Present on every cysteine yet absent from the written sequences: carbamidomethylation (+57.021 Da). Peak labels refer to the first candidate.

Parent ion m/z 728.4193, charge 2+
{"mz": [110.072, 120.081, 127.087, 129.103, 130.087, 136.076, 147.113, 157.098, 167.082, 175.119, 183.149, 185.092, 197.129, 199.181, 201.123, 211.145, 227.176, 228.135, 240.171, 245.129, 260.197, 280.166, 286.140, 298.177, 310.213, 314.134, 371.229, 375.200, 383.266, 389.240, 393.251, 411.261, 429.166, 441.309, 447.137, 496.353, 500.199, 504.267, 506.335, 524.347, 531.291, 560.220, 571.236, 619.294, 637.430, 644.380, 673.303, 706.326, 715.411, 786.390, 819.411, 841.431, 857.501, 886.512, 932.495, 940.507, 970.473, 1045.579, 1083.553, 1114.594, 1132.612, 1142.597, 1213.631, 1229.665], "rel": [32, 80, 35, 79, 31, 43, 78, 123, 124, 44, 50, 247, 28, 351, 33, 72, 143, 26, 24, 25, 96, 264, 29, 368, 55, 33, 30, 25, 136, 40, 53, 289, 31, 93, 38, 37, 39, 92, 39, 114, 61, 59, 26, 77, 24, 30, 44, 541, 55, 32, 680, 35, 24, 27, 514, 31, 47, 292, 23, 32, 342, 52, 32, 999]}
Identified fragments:
* 147.113 = y1 +K
* 260.197 = y2 +L
* 389.240 = y3 +E
* 504.267 = y4 +D
* 619.294 = y5 +D
* 706.326 = y6 +S
* 819.411 = y7 +I
* 932.495 = y8 +L
* 1045.579 = y9 +L
* 1132.612 = y10 +S
* 1229.665 = y11 +P
* 227.176 = b2 +LL
* 411.261 = b4 +PS
* 524.347 = b5 +L
* 637.430 = b6 +L
* 129.103 = y1-H2O
* 130.087 = y1-NH3
* 371.229 = y3-H2O
* 1114.594 = y10-H2O
* 393.251 = b4-H2O
* 506.335 = b5-H2O
* 199.181 = a2
* 383.266 = a4
* 496.353 = a5
* 157.098 = int PS-CO
* 167.082 = int PS-H2O
* 183.149 = int LP-CO
* 185.092 = int PS
* 201.123 = int SL
* 211.145 = int LP
* 280.166 = int LPS-H2O
* 298.177 = int LPS
* 447.137 = int SDDE
Top hit: LLPSLLISDDELK (prob. 99%)
Modified residues: none; Chemical formula: C66H114N14O22; Calculated monoisotopic mass: 1454.8232 Da; Mass error: +0.6 ppm; Backbone bonds with an ion: 11 of 12; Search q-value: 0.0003; Observed mass: 1454.824 Da

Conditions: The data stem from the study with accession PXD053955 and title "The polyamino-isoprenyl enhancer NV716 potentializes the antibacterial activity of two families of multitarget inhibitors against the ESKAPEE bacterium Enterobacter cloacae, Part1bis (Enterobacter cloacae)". Species of origin: Enterobacter cloacae. The sample: strain: ATCC 23355; material: cell lysate; extract: streptavidin enrichment of click-labelled proteins. The digestion used trypsin. Measured on Q Exactive Plus. Fragments with a clear isotope pattern were recalculated as singly charged ions.